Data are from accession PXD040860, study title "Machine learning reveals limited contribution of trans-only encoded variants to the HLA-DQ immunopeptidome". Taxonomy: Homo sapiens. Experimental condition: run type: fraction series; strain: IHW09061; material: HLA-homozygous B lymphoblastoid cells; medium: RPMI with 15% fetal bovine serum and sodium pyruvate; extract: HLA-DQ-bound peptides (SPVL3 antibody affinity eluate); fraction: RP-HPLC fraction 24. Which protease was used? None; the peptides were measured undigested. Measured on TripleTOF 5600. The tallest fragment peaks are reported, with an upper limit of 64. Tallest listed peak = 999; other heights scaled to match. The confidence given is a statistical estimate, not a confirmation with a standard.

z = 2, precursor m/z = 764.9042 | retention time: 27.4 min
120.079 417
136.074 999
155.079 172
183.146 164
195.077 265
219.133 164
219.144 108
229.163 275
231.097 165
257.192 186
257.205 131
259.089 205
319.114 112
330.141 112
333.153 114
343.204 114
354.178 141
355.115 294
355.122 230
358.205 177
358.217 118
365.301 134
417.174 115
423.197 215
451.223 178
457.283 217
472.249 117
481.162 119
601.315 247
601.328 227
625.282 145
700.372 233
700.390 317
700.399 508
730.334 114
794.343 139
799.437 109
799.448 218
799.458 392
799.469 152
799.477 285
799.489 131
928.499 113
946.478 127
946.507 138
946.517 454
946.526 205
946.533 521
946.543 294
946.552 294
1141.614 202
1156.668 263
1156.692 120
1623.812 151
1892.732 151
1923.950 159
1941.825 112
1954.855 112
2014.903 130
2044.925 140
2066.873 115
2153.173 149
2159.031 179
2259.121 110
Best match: EENPIFVVSREPL
Certainty: 99%
Modified residues: none
Elemental formula: C69H109N17O22
Theoretical neutral mass: 1527.7933 Da
Precursor error: +0.4 ppm
Bonds covered: 7 of 12
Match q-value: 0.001
Taxon: Homo sapiens
Residues whose order the peaks leave open: P4-I5, S9-L13
Peaks accounted for: 120.079 immonium F; 231.097 a2; 259.089 b2; 355.122 b3-H2O; 457.283 internal-PIFV; 472.249 internal-VSRE; 601.328 y5; 700.390 y12++; 700.399 y6; 730.334 b6; 799.469 y7; 946.533 y8; 1156.668 y10